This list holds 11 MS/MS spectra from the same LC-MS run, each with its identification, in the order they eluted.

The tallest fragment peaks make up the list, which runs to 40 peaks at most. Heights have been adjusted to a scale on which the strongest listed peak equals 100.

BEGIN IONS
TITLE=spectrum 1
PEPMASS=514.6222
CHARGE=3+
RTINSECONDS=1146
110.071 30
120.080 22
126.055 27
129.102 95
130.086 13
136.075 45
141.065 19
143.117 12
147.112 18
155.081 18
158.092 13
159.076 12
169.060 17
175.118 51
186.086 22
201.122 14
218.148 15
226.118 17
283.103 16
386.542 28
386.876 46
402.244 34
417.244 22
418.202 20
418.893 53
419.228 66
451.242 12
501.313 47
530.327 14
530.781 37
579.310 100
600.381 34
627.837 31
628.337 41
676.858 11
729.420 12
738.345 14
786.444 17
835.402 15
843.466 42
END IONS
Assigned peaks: 147.112: y1 +K, 218.148: y2 +A, 417.244: y4 +AQ, 530.327: y5 +L, 129.102: b2++ +KK, 130.086: y1-NH3, 201.122: y2-NH3
Best candidate: KKPATVEEELAQAK (confidence 90%)
Chemical formula: C67H116N18O23
Explained intensity: 16%
Cleavages seen: 5 of 13
Protein's organism: Phaeodactylum tricornutum

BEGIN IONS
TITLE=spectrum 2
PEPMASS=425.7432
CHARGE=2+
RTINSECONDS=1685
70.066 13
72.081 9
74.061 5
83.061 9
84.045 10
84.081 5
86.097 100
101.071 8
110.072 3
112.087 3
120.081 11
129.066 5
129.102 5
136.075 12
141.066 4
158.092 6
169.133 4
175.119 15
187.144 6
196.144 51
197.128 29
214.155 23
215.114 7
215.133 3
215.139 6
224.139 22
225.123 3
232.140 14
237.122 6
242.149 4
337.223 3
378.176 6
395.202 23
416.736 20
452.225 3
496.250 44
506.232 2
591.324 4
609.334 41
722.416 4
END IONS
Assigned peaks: 175.119: y1 +R, 232.140: y2 +G, 395.202: y3 +Y, 496.250: y4 +T, 609.334: y5 +L, 722.416: y6 +L, 242.149: b2 +QL, 158.092: y1-NH3, 215.114: y2-NH3, 378.176: y3-NH3, 591.324: y5-H2O, 224.139: b2-H2O, 225.123: b2-NH3, 337.223: b3-H2O, 101.071: a1, 214.155: a2, 416.736: parent-H2O++, 187.144: int. LT-CO, 197.128: int. LT-H2O, 215.139: int. LT, 74.061: immonium T, 84.045: immonium Q-NH3, 86.097: immonium L/I, 112.087: immonium R-NH3, 136.075: immonium Y
Best candidate: QLLTYGR (confidence 99%)
Chemical formula: C38H63N11O11
Explained intensity: 76%
Cleavages seen: 6 of 6
Protein's organism: Phaeodactylum tricornutum

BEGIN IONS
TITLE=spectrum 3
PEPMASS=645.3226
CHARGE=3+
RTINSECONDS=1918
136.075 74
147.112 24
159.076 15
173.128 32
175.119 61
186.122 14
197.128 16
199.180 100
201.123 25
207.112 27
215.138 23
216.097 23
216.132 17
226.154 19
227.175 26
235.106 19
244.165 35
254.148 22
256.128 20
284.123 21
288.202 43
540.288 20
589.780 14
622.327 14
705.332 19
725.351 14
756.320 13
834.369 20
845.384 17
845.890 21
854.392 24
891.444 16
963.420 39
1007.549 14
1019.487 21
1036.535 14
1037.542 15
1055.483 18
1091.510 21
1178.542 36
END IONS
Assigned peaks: 175.119: y1 +R, 288.202: y2 +I, 705.332: y5 +C(cam)QE, 834.369: y6 +E, 963.420: y7 +E, 1091.510: y8 +K, 1178.542: y9 +S, 589.780: y9++, 725.351: y12++ +GTL, 854.392: y14++ +EE, 227.175: b2 +LI, 845.384: y14-H2O++, 199.180: a2, 159.076: int. GT, 173.128: int. LS-CO, 197.128: int. TL-H2O, 201.123: int. LS, 215.138: int. TL, 216.132: int. SK, 845.890: y14-H2O++ isotope
Best candidate: LIEEGTLSKEEC(cam)QEIR (confidence 99%)
Chemical formula: C80H136N22O31S
Explained intensity: 57%
Cleavages seen: 9 of 15
Protein's organism: Phaeodactylum tricornutum

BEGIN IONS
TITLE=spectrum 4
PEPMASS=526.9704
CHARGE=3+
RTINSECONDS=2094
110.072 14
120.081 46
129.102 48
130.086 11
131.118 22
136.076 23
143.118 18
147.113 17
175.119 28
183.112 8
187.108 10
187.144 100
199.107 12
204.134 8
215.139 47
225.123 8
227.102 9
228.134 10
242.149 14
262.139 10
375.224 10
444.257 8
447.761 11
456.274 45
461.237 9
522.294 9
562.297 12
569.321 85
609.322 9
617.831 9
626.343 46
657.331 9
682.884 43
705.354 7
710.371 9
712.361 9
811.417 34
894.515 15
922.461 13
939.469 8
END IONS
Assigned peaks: 175.119: y1 +R, 444.257: y4 +PTA, 456.274: y8++, 569.321: y10++ +PE, 626.343: y11++ +N, 682.884: y12++ +L, 215.139: b2 +TL, 894.515: y8-NH3, 447.761: y8-NH3++, 617.831: y11-NH3++, 522.294: b5-NH3, 187.144: a2, 199.107: int. PT, 227.102: int. PE, 228.134: int. LN
Best candidate: TLLNPEPTLRPTAR (confidence 90%)
Chemical formula: C69H119N21O21
Explained intensity: 55%
Cleavages seen: 6 of 13
Protein's organism: Phaeodactylum tricornutum

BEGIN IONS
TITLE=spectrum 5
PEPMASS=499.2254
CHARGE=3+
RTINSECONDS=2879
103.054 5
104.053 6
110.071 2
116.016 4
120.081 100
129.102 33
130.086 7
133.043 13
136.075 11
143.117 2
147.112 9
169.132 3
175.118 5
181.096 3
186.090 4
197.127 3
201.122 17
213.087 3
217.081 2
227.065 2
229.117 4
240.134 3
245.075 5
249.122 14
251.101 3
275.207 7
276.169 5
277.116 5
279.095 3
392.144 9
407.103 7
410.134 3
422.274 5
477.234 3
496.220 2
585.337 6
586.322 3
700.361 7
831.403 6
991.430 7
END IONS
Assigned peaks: 147.112: y1 +K, 275.207: y2 +K, 422.274: y3 +F, 585.337: y4 +Y, 700.361: y5 +D, 831.403: y6 +M, 991.430: y7 +C(cam), 496.220: y7++, 277.116: b2 +FE, 392.144: b3 +D, 129.102: y1-H2O, 130.086: y1-NH3, 249.122: a2, 201.122: int. DL-CO, 217.081: int. ED-CO, 227.065: int. ED-H2O, 229.117: int. DL, 245.075: int. ED, 251.101: int. DY-CO, 276.169: int. FK, 279.095: int. DY, 407.103: int. C(cam)MD, 410.134: int. MDY, 104.053: immonium M, 120.081: immonium F, 133.043: immonium C(cam), 136.075: immonium Y
Best candidate: FEDLC(cam)MDYFKK (confidence 99%)
Chemical formula: C68H98N14O20S2
Explained intensity: 88%
Cleavages seen: 9 of 10
Protein's organism: Phaeodactylum tricornutum

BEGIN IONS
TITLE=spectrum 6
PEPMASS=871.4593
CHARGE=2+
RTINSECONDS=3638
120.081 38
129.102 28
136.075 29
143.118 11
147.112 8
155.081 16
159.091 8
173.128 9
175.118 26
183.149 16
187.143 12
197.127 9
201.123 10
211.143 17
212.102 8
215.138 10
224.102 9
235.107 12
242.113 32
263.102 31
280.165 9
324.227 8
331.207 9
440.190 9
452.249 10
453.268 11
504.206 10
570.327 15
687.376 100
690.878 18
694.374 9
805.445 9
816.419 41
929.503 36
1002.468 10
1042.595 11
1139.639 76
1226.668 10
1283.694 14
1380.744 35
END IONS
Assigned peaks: 175.118: y1 +R, 687.376: y7, 816.419: y8 +E, 929.503: y9 +L, 1042.595: y10 +L, 1139.639: y11 +P, 570.327: y11++, 1226.668: y12 +S, 1283.694: y13 +G, 1380.744: y14 +P, 690.878: y14++, 263.102: b2 +FD, 235.107: a2, 155.081: int. PG, 183.149: int. PL-CO, 197.127: int. VP, 211.143: int. PL, 224.102: int. PGS-H2O, 242.113: int. PGS, 324.227: int. PLL, 452.249: int. PGSPL, 453.268: int. PLLE, 120.081: immonium F
Best candidate: FDVPGSPLLEPSAASVR (confidence 99%)
Chemical formula: C78H124N20O25
Explained intensity: 75%
Cleavages seen: 10 of 16
Protein's organism: Phaeodactylum tricornutum

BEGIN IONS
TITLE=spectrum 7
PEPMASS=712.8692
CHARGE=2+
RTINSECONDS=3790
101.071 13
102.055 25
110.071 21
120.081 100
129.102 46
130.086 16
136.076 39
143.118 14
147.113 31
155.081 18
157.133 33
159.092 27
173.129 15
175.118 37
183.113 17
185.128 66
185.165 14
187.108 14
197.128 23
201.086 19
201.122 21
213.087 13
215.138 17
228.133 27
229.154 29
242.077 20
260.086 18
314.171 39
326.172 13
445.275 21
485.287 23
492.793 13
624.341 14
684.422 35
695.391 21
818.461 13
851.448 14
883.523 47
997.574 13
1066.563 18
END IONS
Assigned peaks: 147.113: y1 +K, 818.461: y8, 1066.563: y10 +TF, 260.086: b3 +DGS, 129.102: y1-H2O, 130.086: y1-NH3, 229.154: y2-NH3, 242.077: b3-H2O, 120.081: immonium F
Best candidate: DGSVTFSLGSIDVK (confidence 90%)
Chemical formula: C62H101N15O23
Explained intensity: 29%
Cleavages seen: 4 of 13
Protein's organism: Phaeodactylum tricornutum

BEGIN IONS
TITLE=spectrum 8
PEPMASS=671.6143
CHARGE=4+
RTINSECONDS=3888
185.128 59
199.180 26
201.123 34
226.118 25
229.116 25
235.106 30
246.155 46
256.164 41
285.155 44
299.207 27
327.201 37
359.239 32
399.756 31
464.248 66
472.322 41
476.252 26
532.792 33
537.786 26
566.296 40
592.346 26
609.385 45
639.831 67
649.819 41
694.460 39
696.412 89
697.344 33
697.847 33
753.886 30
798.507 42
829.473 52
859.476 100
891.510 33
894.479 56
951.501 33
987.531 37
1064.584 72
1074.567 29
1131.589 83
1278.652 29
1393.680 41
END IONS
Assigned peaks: 246.155: y2 +AR, 359.239: y3 +I, 472.322: y4 +L, 609.385: y5 +H, 696.412: y6 +S, 859.476: y7 +Y, 987.531: y8 +Q, 1074.567: y9 +S, 537.786: y9++, 1131.589: y10 +G, 566.296: y10++, 1278.652: y11 +F, 639.831: y11++, 1393.680: y12 +D, 697.344: y12++, 753.886: y13++ +L, 285.155: b3 +LGN, 894.479: b8, 1064.584: b10 +VA, 532.792: b10++, 201.123: int. LD-CO, 226.118: int. PQ, 229.116: int. LD, 697.847: y12++ isotope
Best candidate: LGNLDRPQVAILDFGSQYSHLIAR (confidence 99%)
Chemical formula: C120H191N35O35
Explained intensity: 64%
Cleavages seen: 15 of 23
Protein's organism: Phaeodactylum tricornutum
Further peaks fit a co-eluting peptide: IAAAILGGVENIWIKPGYK/3 at m/z 671.72, with 185.128: b2, 256.164: b3, 327.201: b4, 464.248: y4, 592.346: y5, 891.510: y7

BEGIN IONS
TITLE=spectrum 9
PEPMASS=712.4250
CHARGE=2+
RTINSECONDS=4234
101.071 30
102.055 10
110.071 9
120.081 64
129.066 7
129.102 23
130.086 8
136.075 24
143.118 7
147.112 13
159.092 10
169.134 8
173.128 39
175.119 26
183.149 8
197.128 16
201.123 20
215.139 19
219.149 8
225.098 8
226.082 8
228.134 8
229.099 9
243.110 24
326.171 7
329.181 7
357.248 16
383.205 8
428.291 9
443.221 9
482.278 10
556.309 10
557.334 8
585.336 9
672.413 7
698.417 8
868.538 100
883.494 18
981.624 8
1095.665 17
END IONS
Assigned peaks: 175.119: y1 +R, 672.413: y5, 868.538: y7 +PV, 981.624: y8 +L, 1095.665: y9 +N, 201.123: b2 +SL, 329.181: b3 +Q, 443.221: b4 +N, 556.309: b5 +L, 173.128: a2, 383.205: int. PVW, 482.278: int. PVWV, 101.071: immonium Q, 159.092: immonium W
Best candidate: SLQNLPVWVVIR (confidence 99%)
Chemical formula: C67H110N18O16
Explained intensity: 46%
Cleavages seen: 6 of 11
Protein's organism: Phaeodactylum tricornutum

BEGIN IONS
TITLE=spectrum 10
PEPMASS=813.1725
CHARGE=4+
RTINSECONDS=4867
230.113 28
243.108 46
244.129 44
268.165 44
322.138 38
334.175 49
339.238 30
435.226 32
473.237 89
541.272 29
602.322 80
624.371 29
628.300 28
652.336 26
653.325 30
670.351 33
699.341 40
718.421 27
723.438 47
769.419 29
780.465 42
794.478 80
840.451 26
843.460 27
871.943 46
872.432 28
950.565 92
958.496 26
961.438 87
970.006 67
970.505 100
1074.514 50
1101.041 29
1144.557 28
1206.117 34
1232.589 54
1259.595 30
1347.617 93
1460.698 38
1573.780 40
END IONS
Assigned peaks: 541.272: y5, 628.300: y6 +S, 699.341: y7 +A, 961.438: y9 +FD, 1074.514: y10 +I, 1232.589: y12 +GT, 1347.617: y13 +D, 1460.698: y14 +I, 1573.780: y15 +L, 780.465: b8, 950.565: b10 +VA, 268.165: b6-NH3++, 322.138: int. YTG, 334.175: int. GYL, 339.238: int. PLK, 435.226: int. TGYL, 624.371: int. PLKGDI
Best candidate: GVPLKGDIVAIEYTGYLIDGTIFDASHAEGK (confidence 90%)
Chemical formula: C148H229N35O47
Explained intensity: 45%
Cleavages seen: 11 of 30
Protein's organism: Phaeodactylum tricornutum

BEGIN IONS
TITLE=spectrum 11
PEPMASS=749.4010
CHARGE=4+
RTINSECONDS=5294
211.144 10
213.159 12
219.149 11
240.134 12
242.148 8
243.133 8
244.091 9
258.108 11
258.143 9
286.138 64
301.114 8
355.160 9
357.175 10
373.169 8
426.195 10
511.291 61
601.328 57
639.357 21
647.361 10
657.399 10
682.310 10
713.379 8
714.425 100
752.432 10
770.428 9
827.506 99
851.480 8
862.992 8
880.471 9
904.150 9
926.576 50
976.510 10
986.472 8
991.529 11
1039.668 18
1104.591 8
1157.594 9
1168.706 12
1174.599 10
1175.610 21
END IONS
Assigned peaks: 657.399: y6, 714.425: y7 +G, 827.506: y8 +L, 926.576: y9 +V, 1039.668: y10 +L, 1168.706: y11 +E, 770.428: y15++, 286.138: b3 +DAV, 357.175: b4 +A, 426.195: b5-H2O, 258.143: a3, 211.144: int. PL, 213.159: int. LV, 242.148: int. AVA, 243.133: int. EL, 244.091: int. NE, 258.108: int. QE, 301.114: int. NEG, 355.160: int. DEK-H2O, 373.169: int. DEK
Best candidate: DAVASVDEKVQEAINEGAELVLGGSPLKR (confidence 90%)
Chemical formula: C128H216N36O46
Explained intensity: 60%
Cleavages seen: 9 of 28
Protein's organism: Phaeodactylum tricornutum

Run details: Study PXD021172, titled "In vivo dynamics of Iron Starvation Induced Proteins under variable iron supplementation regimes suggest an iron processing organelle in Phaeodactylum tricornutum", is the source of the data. The sample is from Phaeodactylum tricornutum. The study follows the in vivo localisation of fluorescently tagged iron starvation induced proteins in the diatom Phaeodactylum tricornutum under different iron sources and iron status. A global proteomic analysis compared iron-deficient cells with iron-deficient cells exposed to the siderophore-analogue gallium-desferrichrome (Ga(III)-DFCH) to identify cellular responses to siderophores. Recorded for this sample: material: cells. Cleavage enzyme: trypsin. Instrument for these spectra: Q Exactive Plus.